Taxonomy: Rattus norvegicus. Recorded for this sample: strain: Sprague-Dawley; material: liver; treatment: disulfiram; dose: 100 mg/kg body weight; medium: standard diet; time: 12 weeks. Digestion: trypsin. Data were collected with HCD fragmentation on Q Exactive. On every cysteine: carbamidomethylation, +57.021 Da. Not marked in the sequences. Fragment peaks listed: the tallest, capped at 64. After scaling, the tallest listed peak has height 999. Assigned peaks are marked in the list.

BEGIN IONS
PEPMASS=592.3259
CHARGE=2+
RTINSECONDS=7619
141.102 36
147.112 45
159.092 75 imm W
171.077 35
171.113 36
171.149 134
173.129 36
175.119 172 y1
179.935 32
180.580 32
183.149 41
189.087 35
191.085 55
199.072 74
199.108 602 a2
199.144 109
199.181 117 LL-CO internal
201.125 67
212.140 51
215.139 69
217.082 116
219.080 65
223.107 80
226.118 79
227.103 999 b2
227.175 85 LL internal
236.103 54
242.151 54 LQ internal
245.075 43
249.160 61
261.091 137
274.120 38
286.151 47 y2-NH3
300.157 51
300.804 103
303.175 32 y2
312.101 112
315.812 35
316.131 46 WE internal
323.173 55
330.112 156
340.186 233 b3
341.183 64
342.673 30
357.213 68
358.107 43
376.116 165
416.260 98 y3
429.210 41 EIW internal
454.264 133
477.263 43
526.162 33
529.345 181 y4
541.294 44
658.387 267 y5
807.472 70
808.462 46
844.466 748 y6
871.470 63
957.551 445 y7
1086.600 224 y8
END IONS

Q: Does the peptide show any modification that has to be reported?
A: None to report.

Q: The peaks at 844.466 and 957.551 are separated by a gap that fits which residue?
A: The separation is 113.085, consistent with leucine or isoleucine (L/I) at residue mass 113.084.

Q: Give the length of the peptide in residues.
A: It contains 9 residues.

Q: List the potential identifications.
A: PEIWELLQR - secure

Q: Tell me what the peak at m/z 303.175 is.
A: m/z 303.175 is identified as y2, representing the last 2 residues (QR), charge 1+.